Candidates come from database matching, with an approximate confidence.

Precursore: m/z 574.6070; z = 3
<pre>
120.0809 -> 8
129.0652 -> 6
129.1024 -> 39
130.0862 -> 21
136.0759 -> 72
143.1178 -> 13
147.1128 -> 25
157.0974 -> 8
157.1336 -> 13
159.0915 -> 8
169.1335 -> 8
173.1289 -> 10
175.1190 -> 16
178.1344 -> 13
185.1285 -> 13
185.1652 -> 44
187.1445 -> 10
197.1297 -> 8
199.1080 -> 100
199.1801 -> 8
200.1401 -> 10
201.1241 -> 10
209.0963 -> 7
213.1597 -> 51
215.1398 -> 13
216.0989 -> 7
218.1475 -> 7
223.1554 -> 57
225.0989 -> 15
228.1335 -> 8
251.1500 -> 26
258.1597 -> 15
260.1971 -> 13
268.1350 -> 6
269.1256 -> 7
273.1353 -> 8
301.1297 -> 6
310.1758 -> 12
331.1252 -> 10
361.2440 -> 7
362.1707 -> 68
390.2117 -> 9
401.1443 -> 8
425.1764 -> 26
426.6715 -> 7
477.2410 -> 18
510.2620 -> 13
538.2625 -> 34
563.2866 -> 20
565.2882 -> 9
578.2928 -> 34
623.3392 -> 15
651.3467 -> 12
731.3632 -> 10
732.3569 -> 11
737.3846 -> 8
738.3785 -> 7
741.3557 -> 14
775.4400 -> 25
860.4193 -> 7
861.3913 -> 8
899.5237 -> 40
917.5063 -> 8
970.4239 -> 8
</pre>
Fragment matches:
175.1190	y1 +R
390.2117	y3 +SQ
477.2410	y4 +S
578.2928	y5 +T
741.3557	y6 +Y
970.4239	y8 +ND
225.0989	b2 +HS
425.1764	b4 +EA
538.2625	b5 +I
651.3467	b6 +I
362.1707	y6-H2O++
331.1252	int TND
136.0759	imm. Y
Peptide: HSEAIITNDYTSSQR 0.99
Modifications: none; Explained intensity: 29%; Backbone bonds with an ion: 10 of 14

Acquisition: Cell pellets lysed by bead beating in TEAB/NaDOC/B-PER, TCA precipitation, reduction, alkylation, trypsin digestion, HLB SPE; nanoLC C18 (EASY-nLC 1200) with Q Exactive Plus Orbitrap, DDA top 10, label-free quantification. Experimental condition: organism: Clostridium kluyveri-dominated enrichment culture; material: cell pellet; medium: mineral medium. The proteins had been digested by trypsin. Method used for fragmentation: HCD.